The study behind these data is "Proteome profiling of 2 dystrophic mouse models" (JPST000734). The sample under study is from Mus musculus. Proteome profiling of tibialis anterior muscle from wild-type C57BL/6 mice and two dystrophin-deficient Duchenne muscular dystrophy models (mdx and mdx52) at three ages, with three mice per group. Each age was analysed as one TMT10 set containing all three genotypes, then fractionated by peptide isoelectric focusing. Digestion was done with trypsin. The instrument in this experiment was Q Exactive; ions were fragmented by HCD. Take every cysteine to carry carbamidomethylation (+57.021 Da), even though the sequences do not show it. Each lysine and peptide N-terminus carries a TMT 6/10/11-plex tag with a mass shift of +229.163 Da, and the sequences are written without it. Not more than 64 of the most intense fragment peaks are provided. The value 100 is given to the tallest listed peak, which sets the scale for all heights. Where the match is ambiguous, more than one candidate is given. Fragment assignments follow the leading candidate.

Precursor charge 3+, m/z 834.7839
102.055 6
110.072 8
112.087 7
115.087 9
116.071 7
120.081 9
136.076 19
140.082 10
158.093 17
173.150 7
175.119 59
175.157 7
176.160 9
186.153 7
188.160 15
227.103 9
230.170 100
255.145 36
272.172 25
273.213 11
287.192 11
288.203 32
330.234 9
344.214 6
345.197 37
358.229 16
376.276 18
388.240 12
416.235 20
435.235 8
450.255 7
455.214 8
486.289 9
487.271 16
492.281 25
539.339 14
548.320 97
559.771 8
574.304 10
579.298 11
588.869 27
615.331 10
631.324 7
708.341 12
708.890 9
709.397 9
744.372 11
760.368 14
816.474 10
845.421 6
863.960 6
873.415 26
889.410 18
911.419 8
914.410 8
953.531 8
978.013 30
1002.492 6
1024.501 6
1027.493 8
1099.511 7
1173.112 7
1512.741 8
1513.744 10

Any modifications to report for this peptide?
Nope.

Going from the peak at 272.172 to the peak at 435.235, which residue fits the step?
Spacing 163.063 -> tyrosine (Y), residue mass 163.063.

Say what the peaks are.
175.119 y1 +R | 272.172 y2 +P | 435.235 y3 +Y | 548.320 y4 +L | 345.197 b1 +D | 416.235 b2 +A | 487.271 b3 +A | 574.304 b4 +S | 631.324 b5 +G | 760.368 b6 +E | 889.410 b7 +E | 1002.492 b8 +I | 708.890 b10(2+) +GK | 863.960 b12(2+) +FY | 978.013 b14(2+) +LD | 158.093 y1-17 | 255.145 y2-17 | 388.240 a2 | 102.055 immonium E | 112.087 immonium R-17 | 120.081 immonium F | 136.076 immonium Y | 230.170 tag ion | 709.397 b10(2+) iso1

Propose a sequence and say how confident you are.
1. DAASGEEIGKFYLDLYPR (confidence 99%)

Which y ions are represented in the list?
y1, y2, y3 and y4.

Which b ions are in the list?
b1, b2, b3, b4, b5, b6, b7, b8, b10, b12 and b14.